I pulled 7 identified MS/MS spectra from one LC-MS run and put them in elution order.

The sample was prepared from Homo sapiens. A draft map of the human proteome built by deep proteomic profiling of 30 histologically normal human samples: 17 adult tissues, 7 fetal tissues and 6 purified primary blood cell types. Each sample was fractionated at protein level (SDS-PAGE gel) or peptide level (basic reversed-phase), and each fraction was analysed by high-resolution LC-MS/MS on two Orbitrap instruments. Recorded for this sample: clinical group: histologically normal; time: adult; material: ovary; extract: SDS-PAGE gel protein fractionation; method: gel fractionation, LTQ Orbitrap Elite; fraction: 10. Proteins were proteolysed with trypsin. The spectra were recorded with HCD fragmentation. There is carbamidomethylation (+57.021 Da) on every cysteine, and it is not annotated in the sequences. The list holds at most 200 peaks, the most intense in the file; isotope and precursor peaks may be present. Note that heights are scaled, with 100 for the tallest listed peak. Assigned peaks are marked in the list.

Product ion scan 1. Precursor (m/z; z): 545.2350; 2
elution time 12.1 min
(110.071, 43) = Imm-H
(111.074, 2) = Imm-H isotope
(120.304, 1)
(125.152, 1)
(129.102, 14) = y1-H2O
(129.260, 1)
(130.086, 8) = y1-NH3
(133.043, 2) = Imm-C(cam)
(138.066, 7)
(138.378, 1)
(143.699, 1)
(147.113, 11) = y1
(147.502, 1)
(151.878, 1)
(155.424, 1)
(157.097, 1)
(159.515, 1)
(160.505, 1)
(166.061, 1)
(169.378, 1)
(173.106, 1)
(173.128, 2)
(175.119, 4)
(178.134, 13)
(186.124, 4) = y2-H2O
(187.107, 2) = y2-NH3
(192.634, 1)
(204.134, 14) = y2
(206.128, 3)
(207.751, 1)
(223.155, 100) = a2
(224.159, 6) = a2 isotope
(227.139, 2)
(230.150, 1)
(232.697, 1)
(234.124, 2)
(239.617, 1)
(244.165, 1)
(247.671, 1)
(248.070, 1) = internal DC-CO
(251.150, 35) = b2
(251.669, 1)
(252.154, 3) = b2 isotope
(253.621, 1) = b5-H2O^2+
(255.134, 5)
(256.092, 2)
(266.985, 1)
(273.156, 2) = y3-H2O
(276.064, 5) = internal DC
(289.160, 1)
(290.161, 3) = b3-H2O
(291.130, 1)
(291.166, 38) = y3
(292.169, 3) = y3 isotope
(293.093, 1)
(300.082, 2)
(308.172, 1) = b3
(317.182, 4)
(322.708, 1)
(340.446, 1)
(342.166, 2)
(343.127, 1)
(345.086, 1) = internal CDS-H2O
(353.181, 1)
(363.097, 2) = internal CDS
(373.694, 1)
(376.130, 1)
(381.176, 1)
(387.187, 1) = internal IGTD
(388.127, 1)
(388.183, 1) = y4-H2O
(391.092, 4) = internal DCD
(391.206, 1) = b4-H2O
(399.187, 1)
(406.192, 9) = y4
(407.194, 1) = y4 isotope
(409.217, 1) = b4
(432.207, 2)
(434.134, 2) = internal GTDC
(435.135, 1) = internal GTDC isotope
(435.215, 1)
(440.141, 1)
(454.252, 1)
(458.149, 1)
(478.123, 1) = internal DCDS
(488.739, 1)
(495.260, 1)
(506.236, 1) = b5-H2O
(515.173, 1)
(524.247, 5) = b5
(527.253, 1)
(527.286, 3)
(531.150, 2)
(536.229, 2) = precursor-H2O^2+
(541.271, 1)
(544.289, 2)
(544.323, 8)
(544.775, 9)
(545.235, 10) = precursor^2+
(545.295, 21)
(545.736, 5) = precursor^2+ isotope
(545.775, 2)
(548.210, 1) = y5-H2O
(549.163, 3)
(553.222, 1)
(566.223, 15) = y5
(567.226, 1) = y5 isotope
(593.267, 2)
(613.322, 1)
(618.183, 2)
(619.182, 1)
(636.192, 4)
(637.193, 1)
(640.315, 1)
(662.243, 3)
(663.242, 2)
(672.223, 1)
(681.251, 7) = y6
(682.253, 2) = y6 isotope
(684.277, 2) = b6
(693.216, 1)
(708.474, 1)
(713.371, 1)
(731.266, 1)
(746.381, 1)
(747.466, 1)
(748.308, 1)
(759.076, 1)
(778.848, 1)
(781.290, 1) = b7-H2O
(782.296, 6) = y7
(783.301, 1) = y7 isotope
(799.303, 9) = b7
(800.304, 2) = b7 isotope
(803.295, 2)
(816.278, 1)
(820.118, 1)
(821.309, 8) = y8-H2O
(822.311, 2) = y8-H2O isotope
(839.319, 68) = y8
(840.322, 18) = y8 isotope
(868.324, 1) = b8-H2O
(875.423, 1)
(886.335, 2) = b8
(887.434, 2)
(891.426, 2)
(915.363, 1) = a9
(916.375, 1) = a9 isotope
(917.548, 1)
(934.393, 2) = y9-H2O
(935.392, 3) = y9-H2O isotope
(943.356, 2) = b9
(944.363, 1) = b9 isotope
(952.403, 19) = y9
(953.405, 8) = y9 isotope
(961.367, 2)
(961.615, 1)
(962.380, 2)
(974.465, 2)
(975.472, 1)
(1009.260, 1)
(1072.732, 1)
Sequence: HIGTDCDSGK (almost certain, 99%)
Mods: only the fixed ones
Bonds covered: 9 of 9
Protein: Thrombomodulin (THBD, P07204)
Protein's organism: Homo sapiens

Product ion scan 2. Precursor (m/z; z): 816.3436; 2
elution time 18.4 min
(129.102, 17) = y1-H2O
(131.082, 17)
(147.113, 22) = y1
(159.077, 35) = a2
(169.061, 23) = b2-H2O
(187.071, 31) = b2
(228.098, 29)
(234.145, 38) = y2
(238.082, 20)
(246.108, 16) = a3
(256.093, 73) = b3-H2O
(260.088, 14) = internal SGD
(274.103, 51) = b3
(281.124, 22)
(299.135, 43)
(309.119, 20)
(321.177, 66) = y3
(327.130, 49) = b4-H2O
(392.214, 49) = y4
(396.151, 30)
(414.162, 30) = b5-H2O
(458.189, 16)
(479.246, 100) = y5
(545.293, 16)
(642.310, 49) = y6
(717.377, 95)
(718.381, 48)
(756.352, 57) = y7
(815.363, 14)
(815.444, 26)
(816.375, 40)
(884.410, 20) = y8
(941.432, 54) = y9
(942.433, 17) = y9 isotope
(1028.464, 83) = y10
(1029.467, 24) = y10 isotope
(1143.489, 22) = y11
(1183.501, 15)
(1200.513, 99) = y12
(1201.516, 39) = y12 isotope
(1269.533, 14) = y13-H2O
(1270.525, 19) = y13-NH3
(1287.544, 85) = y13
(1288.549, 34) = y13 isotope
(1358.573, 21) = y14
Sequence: EGSASGDSGQNYSASSK (almost certain, 99%)
Mods: none
Bonds covered: 15 of 16
Protein: Intraflagellar transport protein 88 homolog (IFT88, Q13099)
Protein's organism: Homo sapiens

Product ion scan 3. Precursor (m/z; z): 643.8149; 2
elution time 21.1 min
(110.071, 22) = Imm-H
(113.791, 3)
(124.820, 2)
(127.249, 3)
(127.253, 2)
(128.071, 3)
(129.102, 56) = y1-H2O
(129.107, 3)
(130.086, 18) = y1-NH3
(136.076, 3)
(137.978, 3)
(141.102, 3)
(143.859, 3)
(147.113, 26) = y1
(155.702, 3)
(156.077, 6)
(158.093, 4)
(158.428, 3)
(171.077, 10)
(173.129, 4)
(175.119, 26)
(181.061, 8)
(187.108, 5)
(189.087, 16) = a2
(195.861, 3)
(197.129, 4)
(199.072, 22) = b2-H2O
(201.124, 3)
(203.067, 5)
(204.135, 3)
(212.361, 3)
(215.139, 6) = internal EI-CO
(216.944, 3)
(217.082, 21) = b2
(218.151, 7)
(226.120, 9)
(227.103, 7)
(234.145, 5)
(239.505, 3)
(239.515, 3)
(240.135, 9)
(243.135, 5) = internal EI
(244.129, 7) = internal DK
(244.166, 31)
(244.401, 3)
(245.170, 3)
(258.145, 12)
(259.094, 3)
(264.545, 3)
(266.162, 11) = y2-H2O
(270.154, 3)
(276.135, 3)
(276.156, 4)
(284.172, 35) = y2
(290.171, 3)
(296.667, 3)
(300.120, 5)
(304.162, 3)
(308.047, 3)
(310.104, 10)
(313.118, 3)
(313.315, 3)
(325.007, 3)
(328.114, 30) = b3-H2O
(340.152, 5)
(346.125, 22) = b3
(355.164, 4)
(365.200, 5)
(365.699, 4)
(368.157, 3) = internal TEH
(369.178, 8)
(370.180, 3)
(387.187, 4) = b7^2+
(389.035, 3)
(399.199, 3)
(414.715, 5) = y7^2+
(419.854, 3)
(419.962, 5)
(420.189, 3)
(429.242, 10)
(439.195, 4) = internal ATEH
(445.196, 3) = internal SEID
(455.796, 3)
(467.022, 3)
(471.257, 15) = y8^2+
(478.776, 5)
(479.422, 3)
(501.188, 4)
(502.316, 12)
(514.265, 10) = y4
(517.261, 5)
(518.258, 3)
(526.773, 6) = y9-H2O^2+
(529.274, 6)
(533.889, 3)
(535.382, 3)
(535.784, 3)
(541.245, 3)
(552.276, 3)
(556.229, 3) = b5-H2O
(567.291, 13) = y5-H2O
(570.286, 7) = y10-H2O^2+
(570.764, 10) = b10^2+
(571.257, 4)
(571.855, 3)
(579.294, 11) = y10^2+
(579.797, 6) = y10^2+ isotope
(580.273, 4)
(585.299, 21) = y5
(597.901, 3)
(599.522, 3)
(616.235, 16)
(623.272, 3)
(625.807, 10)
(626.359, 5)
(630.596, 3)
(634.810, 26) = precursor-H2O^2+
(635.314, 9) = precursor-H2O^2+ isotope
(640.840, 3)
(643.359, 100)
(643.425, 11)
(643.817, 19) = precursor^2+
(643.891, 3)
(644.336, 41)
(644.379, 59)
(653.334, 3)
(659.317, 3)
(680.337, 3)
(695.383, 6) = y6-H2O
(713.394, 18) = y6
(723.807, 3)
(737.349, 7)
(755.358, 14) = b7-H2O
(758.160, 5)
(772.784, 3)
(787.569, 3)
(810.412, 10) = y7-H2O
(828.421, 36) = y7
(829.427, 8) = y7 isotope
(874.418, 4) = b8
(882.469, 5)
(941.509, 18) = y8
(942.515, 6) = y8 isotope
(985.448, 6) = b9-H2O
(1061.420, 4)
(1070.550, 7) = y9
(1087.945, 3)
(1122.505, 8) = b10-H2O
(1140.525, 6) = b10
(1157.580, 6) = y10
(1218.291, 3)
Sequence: ESEIDKATEHK (almost certain, 99%)
Mods: none
Bonds covered: 10 of 10
Protein: Oxysterol-binding protein-related protein 11 (OSBPL11, Q9BXB4)
Protein's organism: Homo sapiens

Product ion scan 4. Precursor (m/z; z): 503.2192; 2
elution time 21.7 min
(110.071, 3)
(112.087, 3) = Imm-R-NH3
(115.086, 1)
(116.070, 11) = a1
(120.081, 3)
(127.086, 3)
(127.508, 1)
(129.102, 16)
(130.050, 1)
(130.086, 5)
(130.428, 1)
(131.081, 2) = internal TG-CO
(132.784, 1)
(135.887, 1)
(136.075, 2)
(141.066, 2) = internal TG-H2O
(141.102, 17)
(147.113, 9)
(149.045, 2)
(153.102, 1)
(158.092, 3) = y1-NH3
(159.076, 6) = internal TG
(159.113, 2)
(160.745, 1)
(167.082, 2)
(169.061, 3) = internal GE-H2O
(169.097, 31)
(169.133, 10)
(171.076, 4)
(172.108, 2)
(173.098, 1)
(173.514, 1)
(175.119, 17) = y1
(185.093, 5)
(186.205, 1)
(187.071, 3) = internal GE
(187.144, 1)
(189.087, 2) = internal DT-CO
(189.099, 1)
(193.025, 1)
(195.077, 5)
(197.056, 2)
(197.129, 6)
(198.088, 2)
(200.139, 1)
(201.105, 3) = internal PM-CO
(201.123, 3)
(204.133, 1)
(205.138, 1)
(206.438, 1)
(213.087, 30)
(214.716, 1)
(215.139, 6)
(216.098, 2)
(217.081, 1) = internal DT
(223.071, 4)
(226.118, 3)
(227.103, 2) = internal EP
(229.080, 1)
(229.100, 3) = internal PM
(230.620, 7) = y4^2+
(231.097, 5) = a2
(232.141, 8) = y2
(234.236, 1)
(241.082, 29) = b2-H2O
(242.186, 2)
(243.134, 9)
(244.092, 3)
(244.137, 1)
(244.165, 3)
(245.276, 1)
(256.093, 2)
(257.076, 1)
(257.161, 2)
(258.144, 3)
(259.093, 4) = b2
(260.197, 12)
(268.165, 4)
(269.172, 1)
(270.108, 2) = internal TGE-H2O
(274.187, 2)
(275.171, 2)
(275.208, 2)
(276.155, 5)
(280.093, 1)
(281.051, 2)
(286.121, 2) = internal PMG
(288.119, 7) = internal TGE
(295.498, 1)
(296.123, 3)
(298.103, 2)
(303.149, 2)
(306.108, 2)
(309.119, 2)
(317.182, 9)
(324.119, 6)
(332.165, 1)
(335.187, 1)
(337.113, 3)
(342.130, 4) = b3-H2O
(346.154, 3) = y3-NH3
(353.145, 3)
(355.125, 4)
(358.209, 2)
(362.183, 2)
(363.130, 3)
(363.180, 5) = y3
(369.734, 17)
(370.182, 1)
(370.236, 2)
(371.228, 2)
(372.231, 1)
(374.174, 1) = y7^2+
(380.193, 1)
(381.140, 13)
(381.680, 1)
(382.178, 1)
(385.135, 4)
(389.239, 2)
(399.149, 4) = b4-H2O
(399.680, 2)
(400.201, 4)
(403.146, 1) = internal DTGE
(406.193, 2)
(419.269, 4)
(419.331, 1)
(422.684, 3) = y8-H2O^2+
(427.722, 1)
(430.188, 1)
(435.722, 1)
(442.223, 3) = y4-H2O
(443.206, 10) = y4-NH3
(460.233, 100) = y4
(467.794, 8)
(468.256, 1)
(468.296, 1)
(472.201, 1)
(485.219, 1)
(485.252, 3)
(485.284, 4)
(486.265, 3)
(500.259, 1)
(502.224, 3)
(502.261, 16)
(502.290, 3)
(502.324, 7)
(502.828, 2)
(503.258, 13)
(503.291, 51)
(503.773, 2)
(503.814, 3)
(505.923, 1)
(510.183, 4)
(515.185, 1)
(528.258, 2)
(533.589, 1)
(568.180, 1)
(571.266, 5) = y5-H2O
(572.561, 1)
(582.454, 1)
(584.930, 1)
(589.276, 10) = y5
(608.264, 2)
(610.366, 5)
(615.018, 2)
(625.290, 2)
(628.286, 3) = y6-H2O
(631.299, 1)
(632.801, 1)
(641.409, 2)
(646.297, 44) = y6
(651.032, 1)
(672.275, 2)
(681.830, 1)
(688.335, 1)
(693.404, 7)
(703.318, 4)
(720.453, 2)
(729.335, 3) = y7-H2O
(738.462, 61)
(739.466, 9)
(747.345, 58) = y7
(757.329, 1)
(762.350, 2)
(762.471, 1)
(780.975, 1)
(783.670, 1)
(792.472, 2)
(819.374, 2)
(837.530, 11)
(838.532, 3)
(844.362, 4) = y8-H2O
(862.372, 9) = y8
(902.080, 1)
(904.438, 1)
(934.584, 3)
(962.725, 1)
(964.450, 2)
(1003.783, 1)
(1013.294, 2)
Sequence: (ac)-TDTGEPMGR (almost certain, 99%)
Mods: acetylation on the N-terminus
Bonds covered: 8 of 8
Protein: Heat shock protein HSP 90-alpha (HSP90AA1, P07900)
Protein's organism: Homo sapiens

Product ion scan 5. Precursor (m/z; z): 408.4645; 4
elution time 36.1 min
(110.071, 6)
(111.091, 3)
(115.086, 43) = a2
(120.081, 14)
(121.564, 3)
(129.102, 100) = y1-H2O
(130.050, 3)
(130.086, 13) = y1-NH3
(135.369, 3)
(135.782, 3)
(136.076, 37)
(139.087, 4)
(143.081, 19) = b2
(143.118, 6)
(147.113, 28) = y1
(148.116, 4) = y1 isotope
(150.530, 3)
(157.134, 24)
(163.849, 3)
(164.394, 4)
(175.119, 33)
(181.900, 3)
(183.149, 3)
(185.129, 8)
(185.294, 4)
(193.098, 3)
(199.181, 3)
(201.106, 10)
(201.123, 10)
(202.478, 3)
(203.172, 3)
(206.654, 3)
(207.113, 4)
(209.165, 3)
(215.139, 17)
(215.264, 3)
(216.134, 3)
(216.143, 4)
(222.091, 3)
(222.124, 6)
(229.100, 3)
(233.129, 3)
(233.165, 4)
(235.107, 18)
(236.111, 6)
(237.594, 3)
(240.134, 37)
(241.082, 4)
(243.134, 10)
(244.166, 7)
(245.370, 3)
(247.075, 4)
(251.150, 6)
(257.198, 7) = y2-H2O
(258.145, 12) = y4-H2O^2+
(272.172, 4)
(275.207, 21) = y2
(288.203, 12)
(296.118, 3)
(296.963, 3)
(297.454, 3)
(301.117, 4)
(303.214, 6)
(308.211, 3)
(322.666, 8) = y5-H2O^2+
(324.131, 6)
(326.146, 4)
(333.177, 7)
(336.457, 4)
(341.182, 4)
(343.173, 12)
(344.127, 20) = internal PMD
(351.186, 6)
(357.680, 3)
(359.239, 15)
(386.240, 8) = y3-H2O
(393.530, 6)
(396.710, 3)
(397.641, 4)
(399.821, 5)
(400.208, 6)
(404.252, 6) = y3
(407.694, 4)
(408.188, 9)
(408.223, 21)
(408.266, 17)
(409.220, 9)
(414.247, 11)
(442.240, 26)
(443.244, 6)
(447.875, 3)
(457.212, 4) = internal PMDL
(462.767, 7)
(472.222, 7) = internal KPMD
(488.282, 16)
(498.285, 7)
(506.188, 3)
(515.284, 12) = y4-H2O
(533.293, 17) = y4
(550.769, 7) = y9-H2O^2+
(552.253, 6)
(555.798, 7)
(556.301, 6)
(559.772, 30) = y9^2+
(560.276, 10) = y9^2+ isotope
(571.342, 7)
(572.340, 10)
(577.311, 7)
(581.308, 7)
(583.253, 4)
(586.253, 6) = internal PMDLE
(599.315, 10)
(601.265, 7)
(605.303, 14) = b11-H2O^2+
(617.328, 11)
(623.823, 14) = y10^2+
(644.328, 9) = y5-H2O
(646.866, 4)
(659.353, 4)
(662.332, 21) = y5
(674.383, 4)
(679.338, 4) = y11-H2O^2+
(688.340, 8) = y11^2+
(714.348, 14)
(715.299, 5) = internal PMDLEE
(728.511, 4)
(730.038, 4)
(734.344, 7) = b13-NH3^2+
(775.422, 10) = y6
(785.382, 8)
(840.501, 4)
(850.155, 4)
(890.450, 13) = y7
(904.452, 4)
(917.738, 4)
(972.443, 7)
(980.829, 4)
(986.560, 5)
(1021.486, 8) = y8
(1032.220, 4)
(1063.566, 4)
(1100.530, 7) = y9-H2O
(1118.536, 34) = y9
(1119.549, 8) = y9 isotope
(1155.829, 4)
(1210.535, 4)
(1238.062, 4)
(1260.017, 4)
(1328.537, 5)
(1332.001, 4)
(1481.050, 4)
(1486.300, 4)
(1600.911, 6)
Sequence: AALEKPMDLEEEKK (almost certain, 99%)
Mods: none
Bonds covered: 12 of 13
Protein: Calmegin (CLGN, O14967)
Protein's organism: Homo sapiens

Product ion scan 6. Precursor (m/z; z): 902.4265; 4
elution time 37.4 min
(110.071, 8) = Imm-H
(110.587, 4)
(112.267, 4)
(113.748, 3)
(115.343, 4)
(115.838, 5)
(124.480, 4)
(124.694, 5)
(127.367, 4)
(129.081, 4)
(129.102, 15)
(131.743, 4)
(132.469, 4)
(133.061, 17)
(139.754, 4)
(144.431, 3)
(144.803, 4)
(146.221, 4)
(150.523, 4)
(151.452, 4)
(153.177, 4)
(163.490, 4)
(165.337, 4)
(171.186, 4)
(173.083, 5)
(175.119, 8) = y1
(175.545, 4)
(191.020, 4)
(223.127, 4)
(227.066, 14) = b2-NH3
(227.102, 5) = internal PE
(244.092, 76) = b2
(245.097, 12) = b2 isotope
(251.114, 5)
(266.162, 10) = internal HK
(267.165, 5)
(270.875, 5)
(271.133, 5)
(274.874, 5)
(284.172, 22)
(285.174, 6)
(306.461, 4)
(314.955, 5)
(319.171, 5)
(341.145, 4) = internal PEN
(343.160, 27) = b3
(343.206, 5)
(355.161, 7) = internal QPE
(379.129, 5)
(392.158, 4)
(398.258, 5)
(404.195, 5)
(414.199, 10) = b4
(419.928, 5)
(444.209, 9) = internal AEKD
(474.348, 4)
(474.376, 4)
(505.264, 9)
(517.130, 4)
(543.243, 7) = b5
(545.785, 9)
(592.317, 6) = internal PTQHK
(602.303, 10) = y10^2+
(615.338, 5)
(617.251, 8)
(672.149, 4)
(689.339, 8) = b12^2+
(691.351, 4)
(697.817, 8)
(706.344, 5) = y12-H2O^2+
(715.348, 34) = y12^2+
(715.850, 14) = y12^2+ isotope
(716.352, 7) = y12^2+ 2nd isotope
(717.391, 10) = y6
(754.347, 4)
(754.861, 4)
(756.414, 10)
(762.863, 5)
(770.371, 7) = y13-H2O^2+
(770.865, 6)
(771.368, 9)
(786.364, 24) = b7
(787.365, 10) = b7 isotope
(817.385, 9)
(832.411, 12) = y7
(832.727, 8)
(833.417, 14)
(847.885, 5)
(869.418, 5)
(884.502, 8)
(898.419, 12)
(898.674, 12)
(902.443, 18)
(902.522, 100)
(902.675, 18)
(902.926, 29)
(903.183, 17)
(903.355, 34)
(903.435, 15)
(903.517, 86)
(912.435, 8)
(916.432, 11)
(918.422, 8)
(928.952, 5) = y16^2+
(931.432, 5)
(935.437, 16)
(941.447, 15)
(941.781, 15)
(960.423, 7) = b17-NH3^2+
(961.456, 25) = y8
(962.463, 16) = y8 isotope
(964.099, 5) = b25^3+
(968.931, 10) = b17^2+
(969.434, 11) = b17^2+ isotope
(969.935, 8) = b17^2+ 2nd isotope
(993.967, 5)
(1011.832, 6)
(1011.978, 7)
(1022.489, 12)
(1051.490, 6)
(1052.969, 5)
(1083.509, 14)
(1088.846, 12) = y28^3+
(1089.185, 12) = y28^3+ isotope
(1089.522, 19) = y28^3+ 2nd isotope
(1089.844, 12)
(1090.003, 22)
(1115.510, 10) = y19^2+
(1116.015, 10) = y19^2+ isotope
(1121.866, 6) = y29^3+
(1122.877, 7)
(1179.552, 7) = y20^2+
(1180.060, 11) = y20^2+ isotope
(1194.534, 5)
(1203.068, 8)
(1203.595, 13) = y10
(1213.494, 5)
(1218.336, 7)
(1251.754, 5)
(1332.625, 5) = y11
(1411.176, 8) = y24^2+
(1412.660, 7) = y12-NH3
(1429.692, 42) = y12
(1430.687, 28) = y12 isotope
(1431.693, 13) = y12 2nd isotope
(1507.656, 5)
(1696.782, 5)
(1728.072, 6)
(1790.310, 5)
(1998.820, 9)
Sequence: DQVAEKDPTQHKEDEGEIQPENKEDSIENVR (almost certain, 99%)
Mods: none
Bonds covered: 16 of 30
Protein: Shootin-1 (SHTN1, A0MZ66)
Protein's organism: Homo sapiens

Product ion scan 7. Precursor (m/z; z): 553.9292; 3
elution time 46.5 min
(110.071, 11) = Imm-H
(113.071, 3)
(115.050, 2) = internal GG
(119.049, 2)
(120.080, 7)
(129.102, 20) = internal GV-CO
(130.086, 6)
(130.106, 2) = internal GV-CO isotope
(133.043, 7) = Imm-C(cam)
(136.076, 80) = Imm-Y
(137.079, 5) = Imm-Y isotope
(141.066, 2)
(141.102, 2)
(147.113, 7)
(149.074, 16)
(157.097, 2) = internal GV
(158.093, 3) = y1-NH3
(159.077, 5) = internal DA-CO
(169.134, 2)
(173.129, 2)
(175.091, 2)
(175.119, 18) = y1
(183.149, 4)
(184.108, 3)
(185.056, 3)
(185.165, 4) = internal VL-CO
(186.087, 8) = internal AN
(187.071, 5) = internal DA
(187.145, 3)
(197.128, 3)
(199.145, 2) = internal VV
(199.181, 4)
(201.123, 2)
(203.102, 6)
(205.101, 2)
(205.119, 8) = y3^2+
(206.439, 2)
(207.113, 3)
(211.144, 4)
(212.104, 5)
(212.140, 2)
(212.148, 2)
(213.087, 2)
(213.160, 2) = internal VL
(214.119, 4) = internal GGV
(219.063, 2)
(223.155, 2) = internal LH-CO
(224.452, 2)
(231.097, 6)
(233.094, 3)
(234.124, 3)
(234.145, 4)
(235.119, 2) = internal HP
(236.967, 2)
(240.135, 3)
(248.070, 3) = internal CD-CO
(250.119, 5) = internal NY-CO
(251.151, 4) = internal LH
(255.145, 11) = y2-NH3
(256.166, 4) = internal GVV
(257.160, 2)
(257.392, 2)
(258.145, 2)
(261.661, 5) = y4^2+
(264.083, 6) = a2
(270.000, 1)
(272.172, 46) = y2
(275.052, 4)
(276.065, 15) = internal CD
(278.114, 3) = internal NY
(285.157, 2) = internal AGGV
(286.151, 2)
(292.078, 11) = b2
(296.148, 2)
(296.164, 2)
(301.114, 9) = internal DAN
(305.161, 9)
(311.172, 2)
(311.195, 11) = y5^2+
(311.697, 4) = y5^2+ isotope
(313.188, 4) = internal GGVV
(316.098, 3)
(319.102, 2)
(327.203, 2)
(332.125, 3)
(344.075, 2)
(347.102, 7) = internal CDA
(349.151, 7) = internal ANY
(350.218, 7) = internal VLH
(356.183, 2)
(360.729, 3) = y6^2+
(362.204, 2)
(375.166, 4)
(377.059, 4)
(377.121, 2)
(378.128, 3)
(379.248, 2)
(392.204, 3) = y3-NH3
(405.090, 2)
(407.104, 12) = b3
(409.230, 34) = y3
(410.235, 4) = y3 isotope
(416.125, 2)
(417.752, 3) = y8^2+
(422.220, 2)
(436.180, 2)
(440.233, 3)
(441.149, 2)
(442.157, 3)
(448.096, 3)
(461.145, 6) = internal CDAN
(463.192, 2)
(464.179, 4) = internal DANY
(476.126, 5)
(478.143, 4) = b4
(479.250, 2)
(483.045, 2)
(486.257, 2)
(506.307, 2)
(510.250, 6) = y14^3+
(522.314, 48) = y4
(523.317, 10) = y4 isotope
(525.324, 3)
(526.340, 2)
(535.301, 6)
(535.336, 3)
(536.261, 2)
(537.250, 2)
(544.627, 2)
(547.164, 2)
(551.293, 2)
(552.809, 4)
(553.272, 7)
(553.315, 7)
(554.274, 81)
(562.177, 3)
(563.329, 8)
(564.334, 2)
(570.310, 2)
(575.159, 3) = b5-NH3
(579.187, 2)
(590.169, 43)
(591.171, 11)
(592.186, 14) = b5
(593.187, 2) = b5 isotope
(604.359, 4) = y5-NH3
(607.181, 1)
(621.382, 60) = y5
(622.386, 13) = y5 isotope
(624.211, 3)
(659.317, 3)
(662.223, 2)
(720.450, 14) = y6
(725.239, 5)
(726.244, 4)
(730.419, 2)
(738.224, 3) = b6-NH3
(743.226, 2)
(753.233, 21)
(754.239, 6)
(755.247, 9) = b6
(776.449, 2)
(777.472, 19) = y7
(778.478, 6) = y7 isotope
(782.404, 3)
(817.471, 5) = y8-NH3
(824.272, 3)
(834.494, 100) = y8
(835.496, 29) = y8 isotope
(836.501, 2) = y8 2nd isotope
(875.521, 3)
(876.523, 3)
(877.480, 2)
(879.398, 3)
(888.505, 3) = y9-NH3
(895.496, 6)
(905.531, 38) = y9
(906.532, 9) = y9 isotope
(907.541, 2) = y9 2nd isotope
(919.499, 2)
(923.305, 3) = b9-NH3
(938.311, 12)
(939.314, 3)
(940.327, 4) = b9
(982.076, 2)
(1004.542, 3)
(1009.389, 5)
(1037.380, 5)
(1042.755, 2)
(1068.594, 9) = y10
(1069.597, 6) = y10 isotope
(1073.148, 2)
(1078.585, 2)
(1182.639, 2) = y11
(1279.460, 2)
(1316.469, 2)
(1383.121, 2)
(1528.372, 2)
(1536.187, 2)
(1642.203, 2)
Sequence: MCDANYAGGVVLHPR (almost certain, 99%)
Mods: only the fixed ones
Bonds covered: 14 of 14
Protein: Disintegrin and metalloproteinase domain-containing protein 2 (ADAM2, Q99965)
Protein's organism: Homo sapiens